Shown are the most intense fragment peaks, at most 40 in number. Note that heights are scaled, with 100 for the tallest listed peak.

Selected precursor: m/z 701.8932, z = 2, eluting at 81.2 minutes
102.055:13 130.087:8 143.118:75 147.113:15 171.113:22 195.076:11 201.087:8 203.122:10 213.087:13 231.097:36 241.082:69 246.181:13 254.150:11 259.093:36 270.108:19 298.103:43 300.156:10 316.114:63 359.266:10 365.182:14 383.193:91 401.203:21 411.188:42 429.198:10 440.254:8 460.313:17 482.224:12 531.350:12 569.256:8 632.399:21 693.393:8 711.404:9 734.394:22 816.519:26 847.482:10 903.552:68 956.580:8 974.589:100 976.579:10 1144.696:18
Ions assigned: 147.113: y(1) +K | 246.181: y(2) +V | 359.266: y(3) +L | 460.313: y(4) +T | 531.350: y(5) +A | 632.399: y(6) +T | 816.519: y(8) +IA | 903.552: y(9) +S | 974.589: y(10) +A | 1144.696: y(12) +GI | 259.093: b(2) +EE | 316.114: b(3) +G | 429.198: b(4) +I | 130.087: y(1)-NH3 | 956.580: y(10)-H2O | 241.082: b(2)-H2O | 298.103: b(3)-H2O | 411.188: b(4)-H2O | 482.224: b(5)-H2O | 569.256: b(6)-H2O | 102.055: a(1) | 231.097: a(2) | 401.203: a(4) | 143.118: GI-CO internal | 171.113: GI internal | 300.156: EGI internal
Likeliest peptide: EEGIASIATATLVK (confidence 99%)
Modified residues: none | Elemental formula: C61H107N15O22 | Theoretical neutral mass: 1401.7715 Da | Error: +0.2 ppm | Bond coverage: 11 of 13 | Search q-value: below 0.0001 | Species: Paracoccus denitrificans | Neutral mass: 1401.772 Da

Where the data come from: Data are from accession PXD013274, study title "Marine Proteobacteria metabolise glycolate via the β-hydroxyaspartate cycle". Sample origin: Paracoccus denitrificans PD1222. The proteins were cleaved with trypsin. Acquired on Q Exactive.